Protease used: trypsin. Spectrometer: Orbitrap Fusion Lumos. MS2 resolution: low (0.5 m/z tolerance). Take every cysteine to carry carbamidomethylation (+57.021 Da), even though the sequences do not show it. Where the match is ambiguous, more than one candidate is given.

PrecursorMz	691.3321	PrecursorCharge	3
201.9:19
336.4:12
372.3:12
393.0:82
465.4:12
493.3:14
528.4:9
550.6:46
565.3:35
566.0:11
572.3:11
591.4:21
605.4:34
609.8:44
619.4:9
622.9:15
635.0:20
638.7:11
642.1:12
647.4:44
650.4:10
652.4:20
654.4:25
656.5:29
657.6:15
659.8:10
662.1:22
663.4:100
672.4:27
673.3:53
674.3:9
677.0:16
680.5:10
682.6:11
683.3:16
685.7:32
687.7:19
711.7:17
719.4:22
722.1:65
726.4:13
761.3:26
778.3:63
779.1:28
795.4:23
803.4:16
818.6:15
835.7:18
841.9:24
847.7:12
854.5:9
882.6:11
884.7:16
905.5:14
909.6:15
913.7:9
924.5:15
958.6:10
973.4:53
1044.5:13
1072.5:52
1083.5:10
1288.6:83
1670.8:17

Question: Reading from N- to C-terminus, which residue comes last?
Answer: The residue is arginine (R).

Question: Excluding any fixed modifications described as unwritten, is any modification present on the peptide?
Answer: No, none to report.

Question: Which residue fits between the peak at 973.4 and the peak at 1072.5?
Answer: With a residue mass of 99.1, valine (V) matches the gap of 99.1.

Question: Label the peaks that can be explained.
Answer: 336.4 is y6^2+; 393.0 is y7^2+ +L; 550.6 is y10^2+ +VTD; 656.5 is y12^2+ +PD; 913.7 is y17^2+; 619.4 is b5; 761.3 is b7 +AA; 973.4 is b9 +PD; 1072.5 is b10 +V; 1288.6 is b12 +TD; 1670.8 is b16; 654.4 is y6-NH3; 672.4 is b6-H2O; 673.3 is b6-NH3; 201.9 is y3^2+ or b3^2+; 609.8 is b17^3+ or y17^3+; 778.3 is b15^2+ or y15^2+; 835.7 is y16^2+ or b16^2+; 685.7 is p-H2O^3+; 674.3 is b6-NH3 iso1

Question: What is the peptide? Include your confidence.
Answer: MDRDTAAPDVTDLPGDRAR
Chance of being right: 99%

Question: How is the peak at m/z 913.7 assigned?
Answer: Ion: y17^2+. m/z: 913.7. Corresponds to the last 17 residues (RDTAAPDVTDLPGDRAR), charge 2+.